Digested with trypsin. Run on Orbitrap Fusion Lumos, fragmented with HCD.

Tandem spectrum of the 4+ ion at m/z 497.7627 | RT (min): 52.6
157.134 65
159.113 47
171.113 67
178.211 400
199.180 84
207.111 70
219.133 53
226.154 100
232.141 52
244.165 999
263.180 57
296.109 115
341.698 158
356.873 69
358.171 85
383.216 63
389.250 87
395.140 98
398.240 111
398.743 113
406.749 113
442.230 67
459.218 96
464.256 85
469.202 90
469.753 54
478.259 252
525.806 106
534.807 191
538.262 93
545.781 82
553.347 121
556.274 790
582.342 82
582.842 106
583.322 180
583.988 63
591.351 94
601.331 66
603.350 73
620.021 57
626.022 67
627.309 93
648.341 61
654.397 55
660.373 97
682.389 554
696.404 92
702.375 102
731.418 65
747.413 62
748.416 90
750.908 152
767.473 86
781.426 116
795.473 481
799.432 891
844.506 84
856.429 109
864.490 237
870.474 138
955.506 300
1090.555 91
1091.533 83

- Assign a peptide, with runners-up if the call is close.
  VSRPLELC(cam)YAPTK(gg)DPK
Estimated confidence: high

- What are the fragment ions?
  a2: 159.113
y2-H2O: 226.154
y2: 244.165
b6++: 341.698
internal-K(gg)D: 358.171
internal-C(cam)YA: 395.140
b7++: 398.240
b7++ isotope: 398.743
internal-TK(gg)D: 459.218
b8++: 478.259
b5: 553.347
internal-PTK(gg)D: 556.274
y4-H2O: 583.322
y4: 601.331
a6: 654.397
b6: 682.389
y5: 702.375
y6-H2O: 781.426
b7: 795.473
y6: 799.432
y7: 870.474
b8: 955.506

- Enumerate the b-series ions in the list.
  b5, b6, b7 and b8.